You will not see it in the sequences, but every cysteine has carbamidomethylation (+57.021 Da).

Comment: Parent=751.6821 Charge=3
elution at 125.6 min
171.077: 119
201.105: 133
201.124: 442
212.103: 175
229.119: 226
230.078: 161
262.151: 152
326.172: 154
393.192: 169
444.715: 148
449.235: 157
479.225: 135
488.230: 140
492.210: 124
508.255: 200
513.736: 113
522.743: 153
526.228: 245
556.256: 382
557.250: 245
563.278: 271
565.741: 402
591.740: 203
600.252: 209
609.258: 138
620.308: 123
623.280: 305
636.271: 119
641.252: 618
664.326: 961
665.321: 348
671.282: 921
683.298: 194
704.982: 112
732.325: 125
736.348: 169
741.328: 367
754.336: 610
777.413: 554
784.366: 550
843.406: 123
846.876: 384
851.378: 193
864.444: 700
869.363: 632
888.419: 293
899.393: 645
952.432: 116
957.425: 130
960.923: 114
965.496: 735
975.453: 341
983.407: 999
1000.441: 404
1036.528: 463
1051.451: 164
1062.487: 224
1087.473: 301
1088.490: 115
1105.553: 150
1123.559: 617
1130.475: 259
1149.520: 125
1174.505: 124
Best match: HTDATDIDNFSATSITNNSTK
Assignment confidence: 99%
Matched intensity: 50%; Neutral mass: 2252.024 Da
Fragment ions: 201.124 [int(SI)] | 229.119 [int(DI)] | 230.078 [int(DN)] | 449.235 [y4+] | 492.210 [b9++] | 526.228 [b5+] | 563.278 [y5+] | 565.741 [b10++] | 600.252 [b11-H2O++] | 609.258 [b11++] | 641.252 [b6+] | 664.326 [y6+] | 754.336 [b7+] | 777.413 [y7+] | 864.444 [y8+] | 869.363 [b8+] | 965.496 [y9+] | 983.407 [b9+] | 1036.528 [y10+] | 1105.553 [y11-H2O+] | 1123.559 [y11+] | 1130.475 [b10+]

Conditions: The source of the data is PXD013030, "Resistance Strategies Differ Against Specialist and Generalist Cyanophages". Recorded for this sample: organism: Synechococcus; treatment: cyanophage infection. Cleavage enzyme: trypsin. Fragment spectra were generated by HCD and measured on Q Exactive.